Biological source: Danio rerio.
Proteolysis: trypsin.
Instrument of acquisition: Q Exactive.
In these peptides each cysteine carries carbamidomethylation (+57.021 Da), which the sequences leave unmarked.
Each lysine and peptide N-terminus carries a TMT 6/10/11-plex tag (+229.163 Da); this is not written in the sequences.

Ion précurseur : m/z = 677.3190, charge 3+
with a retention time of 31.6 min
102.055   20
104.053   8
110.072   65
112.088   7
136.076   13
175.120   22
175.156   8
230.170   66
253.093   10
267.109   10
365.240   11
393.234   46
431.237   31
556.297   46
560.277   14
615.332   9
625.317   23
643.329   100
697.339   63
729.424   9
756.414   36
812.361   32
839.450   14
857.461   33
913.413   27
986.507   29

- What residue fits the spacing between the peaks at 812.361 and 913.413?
  Observed 101.052, residue mass 101.048, matched to threonine (T).

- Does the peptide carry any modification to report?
  No modifications to list.

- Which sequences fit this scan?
  YYSLTEMTDHEQQR
Estimated probability: 0.99

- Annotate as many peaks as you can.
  {"imm. E": 102.06, "imm. M": 104.05, "imm. H": 110.07, "imm. R-NH3": 112.09, "imm. Y": 136.08, "y1": 175.12, "intact tag": 230.17, "internal DH": 253.09, "internal HE": 267.11, "a1": 365.24, "b1": 393.23, "y3": 431.24, "b2": 556.30, "y4": 560.28, "a3": 615.33, "b3-H2O": 625.32, "b3": 643.33, "y5": 697.34, "b4": 756.41, "y6": 812.36, "b5-H2O": 839.45, "b5": 857.46, "y7": 913.41, "b6": 986.51}

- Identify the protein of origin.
  Creatine kinase S-type, mitochondrial (ckmt2a, A0A2R9YJH5), residues 206 to 219.

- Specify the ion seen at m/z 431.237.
  The peak at m/z 431.237 is assigned to y3, which represents the last 3 residues (QQR), charge 1+.

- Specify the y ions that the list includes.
  y1, y3, y4, y5, y6 and y7.

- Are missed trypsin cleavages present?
  There are none.